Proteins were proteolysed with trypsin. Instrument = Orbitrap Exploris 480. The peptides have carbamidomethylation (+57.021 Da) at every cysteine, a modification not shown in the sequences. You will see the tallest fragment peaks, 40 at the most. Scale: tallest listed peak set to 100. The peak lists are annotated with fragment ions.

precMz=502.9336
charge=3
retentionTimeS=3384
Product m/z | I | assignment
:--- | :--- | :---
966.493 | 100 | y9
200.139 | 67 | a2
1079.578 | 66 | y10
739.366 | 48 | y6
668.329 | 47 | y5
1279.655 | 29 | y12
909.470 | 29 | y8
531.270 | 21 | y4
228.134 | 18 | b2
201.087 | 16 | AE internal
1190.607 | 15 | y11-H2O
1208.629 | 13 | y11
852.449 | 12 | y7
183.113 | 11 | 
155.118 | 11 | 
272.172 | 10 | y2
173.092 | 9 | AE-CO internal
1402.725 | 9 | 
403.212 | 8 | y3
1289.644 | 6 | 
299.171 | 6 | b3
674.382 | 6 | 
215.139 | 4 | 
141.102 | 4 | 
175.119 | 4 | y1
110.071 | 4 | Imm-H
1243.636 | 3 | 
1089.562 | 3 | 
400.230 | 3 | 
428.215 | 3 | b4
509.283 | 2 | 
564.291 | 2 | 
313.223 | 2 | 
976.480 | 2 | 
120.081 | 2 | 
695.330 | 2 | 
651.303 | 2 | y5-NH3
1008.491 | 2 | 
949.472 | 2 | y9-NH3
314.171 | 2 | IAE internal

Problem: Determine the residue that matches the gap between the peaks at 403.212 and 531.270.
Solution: The residue matching the gap of 128.058 is glutamine (Q), residue mass 128.059.

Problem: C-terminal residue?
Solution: Arginine, symbol R.

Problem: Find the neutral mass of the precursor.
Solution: The value is 1505.779 Da, the product of (m/z − 1.00728) and 3.

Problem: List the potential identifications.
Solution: NIAELGGLAHQMPR
Certainty: 99%